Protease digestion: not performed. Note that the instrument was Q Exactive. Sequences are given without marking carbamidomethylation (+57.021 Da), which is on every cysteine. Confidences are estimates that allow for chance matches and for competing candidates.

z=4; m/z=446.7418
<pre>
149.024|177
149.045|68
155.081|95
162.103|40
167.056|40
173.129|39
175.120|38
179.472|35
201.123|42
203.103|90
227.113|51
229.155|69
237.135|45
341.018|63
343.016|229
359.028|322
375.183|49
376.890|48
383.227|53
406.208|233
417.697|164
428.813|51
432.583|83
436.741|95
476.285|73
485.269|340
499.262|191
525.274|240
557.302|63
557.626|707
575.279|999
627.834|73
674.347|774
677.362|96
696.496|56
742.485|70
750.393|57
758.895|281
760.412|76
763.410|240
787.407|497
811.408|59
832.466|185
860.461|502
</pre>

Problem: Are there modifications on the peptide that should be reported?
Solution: The answer is no.

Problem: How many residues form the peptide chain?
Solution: A total of 16 residues.

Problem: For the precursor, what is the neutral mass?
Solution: The m/z less the proton mass (1.00728), all multiplied by 4, is 1782.938 Da.

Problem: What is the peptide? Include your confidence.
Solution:
1. LPGYIRTTAHVSREPS	99%

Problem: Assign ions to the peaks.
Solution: 155.08 -> int(PG); 203.10 -> y2+; 237.14 -> int(HV); 406.21 -> y7++; 525.27 -> y14+++; 557.63 -> y15+++; 575.28 -> y5+; 674.35 -> y6+; 677.36 -> y12++; 758.90 -> y13++; 787.41 -> y14++; 811.41 -> y7+

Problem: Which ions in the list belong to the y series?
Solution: y2, y5, y6, y7, y12, y13, y14 and y15.

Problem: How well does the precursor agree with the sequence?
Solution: Error in ppm: +0.2 (calculated m/z 446.7417).